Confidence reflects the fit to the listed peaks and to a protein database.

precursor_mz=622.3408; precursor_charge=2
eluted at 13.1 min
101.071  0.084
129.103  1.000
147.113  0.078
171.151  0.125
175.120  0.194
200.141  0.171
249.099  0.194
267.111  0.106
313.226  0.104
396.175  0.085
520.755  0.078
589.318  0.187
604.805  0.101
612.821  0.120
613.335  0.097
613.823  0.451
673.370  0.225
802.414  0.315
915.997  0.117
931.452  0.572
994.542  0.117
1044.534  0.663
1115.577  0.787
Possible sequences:
#1 KALEEENAALR	99%
Modifications: none
Calculated mass: 1242.6568 Da
Matched intensity: 60%
Bonds covered: 6 of 10
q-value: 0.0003
From protein: Cell division protein ZapB (C3Y92_17990, A0A4P6HPK9)
Location: 19-29
Neutral mass: 1242.667 Da
Order taken from the database: E6-L10
What each peak is: y10 at 1115.577 | y9 at 1044.534 | y8 at 931.452 | precursor-NH3 2+ at 613.823 | y7 at 802.414 | y6 at 673.370 | y1 at 175.120 | b2 at 200.141 | b3 at 313.226 | precursor-H2O 2+ at 613.335

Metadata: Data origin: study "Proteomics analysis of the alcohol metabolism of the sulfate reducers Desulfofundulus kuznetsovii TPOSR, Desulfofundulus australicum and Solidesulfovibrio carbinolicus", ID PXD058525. Proteins were digested with trypsin. Measured on Orbitrap Exploris 480 (HCD).